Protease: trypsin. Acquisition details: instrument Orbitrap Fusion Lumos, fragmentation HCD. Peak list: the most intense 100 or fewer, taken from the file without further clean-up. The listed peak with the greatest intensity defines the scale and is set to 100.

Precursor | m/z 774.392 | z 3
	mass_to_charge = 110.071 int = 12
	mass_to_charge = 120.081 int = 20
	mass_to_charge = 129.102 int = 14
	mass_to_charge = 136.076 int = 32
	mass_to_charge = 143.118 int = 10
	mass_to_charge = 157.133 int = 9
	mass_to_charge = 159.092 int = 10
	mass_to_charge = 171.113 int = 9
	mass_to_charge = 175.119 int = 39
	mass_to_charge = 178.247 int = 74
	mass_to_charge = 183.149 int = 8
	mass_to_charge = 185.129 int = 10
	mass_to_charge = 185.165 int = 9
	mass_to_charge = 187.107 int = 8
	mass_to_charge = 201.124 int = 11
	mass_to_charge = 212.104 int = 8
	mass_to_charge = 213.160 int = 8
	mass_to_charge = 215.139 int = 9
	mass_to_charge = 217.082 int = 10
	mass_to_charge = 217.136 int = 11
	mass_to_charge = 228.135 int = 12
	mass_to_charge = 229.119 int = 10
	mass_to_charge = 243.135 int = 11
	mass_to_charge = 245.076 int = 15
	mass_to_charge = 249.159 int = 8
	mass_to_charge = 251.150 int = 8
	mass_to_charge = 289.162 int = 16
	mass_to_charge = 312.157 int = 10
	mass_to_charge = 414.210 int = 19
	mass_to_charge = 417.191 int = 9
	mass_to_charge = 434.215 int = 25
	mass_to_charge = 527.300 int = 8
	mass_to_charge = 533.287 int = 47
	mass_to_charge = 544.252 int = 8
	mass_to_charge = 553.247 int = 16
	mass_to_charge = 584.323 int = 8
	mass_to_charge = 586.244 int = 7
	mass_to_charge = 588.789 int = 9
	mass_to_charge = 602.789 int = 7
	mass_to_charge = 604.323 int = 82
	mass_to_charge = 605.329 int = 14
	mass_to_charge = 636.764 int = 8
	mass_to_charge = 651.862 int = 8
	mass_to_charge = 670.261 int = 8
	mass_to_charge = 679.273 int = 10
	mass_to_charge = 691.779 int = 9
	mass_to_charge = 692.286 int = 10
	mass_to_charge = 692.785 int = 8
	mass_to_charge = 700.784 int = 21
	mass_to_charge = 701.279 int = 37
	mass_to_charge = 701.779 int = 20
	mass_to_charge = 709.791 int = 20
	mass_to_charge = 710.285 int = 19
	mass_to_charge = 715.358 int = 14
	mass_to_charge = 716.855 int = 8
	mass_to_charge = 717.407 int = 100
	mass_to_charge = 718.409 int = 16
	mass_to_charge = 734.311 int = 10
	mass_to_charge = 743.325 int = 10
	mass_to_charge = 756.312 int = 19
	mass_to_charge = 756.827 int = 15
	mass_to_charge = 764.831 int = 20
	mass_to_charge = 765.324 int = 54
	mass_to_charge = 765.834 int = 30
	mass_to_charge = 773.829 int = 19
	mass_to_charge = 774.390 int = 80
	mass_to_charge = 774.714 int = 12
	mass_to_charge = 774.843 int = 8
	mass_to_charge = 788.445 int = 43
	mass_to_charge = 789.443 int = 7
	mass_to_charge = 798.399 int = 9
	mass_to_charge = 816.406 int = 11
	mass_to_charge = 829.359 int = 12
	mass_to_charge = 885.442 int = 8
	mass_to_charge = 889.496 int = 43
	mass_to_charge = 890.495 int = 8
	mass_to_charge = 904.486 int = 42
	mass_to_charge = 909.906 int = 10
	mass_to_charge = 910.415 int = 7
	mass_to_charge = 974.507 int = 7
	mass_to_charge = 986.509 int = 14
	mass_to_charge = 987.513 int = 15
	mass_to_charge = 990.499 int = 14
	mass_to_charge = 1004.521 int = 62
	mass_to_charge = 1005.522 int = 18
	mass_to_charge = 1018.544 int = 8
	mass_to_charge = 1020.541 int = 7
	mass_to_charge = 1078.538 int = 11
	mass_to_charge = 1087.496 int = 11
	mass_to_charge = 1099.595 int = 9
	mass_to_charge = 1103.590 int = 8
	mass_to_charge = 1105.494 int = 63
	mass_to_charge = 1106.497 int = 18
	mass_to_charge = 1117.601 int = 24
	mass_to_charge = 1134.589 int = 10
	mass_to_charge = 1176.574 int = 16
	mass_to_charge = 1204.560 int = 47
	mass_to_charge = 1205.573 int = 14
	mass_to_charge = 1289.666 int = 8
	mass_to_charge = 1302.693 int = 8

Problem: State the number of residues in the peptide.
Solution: 21 amino acid residues.

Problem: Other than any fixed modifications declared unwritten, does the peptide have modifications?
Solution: The answer is no.

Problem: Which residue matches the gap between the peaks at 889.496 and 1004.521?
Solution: The observed gap, 115.025, agrees with the residue mass of aspartate (D), 115.027.

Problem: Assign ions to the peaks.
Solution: y1+ +R 175.119 | y3+ +QM 434.215 | y4+ +V 533.287 | y5+ +A 604.323 | y6+ +L 717.407 | y7+ +A 788.445 | y8+ +T 889.496 | y9+ +D 1004.521 | y10+ +L 1117.601 | b3+ +YIH 414.210 | b4+ +L 527.300 | b5+ +G 584.323 | b6+ +M 715.358 | b7+ +T 816.406 | b10+ +SSD 1105.494 | b10++ 553.247 | b11+ +V 1204.560 | b11++ 602.789 | b13++ +LD 716.855 | y3-NH3+ 417.191 | y9-H2O+ 986.509 | y10-H2O+ 1099.595 | b7-H2O+ 798.399 | b8-H2O+ 885.442 | b10-H2O+ 1087.496 | b10-H2O++ 544.252 | a2+ 249.159 | a11+ 1176.574 | parent+++ 774.390 | internal LG-CO 143.118 | internal AL-CO 157.133 | internal LG 171.113 | internal AL 185.129 | internal VL-CO 185.165 | internal LD-CO 201.124 | internal VL 213.160 | internal DT 217.082 | internal VQ 228.135 | internal LD 229.119 | internal IH 251.150 | imm H 110.071 | imm Y 136.076 | y5+ 13C 605.329 | y6+ 13C 718.409 | y7+ 13C 789.443 | y8+ 13C 890.495 | y9-H2O+ 13C 987.513 | y9+ 13C 1005.522 | b10+ 13C 1106.497 | b11+ 13C 1205.573

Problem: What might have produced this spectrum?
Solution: YIHLGMTSSDVLDTALAVQMR
How sure: firm

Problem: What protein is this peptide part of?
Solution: Adenylosuccinate lyase (Moth_2052, Q2RGU1), residues 87 to 107 (shared; other genes: 1).

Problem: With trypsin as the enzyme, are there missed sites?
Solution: No missed sites.